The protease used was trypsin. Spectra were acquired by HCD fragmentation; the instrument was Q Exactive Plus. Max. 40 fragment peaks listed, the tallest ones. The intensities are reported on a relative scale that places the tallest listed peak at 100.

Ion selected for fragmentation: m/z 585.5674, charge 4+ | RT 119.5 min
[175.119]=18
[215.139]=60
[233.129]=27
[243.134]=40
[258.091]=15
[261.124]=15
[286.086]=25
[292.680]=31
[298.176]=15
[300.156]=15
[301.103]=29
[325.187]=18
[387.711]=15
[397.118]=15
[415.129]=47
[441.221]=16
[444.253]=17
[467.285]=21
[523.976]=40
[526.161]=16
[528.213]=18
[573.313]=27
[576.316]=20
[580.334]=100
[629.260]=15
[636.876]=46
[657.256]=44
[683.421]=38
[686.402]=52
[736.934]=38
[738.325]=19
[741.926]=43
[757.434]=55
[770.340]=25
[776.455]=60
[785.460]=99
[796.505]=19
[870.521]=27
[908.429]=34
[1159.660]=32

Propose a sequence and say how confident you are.
LEGC[Nethylmaleimide]ELPTVLPEHLVPPSKR (99%)

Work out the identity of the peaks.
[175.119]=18 [y1]
[215.139]=60 [a2]
[233.129]=27 [n/a]
[243.134]=40 [b2]
[258.091]=15 [int. GC[Nethylmaleimide]-CO]
[261.124]=15 [n/a]
[286.086]=25 [int. GC[Nethylmaleimide]]
[292.680]=31 [y5++]
[298.176]=15 [int. PTV]
[300.156]=15 [b3]
[301.103]=29 [n/a]
[325.187]=18 [n/a]
[387.711]=15 [n/a]
[397.118]=15 [int. EGC[Nethylmaleimide]-H2O]
[415.129]=47 [int. EGC[Nethylmaleimide]]
[441.221]=16 [n/a]
[444.253]=17 [n/a]
[467.285]=21 [y8++]
[523.976]=40 [y14+++]
[526.161]=16 [n/a]
[528.213]=18 [b4]
[573.313]=27 [n/a]
[576.316]=20 [int. PEHLV]
[580.334]=100 [y10++]
[629.260]=15 [a5]
[636.876]=46 [y11++]
[657.256]=44 [b5]
[683.421]=38 [y6]
[686.402]=52 [n/a]
[736.934]=38 [y13++]
[738.325]=19 [n/a]
[741.926]=43 [n/a]
[757.434]=55 [n/a]
[770.340]=25 [b6]
[776.455]=60 [y14-H2O++]
[785.460]=99 [y14++]
[796.505]=19 [y7]
[870.521]=27 [n/a]
[908.429]=34 [n/a]
[1159.660]=32 [y10]

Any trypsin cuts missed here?
1 missed: after K19.

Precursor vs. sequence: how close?
The error is +2.1 ppm relative to the theoretical m/z of 585.5662.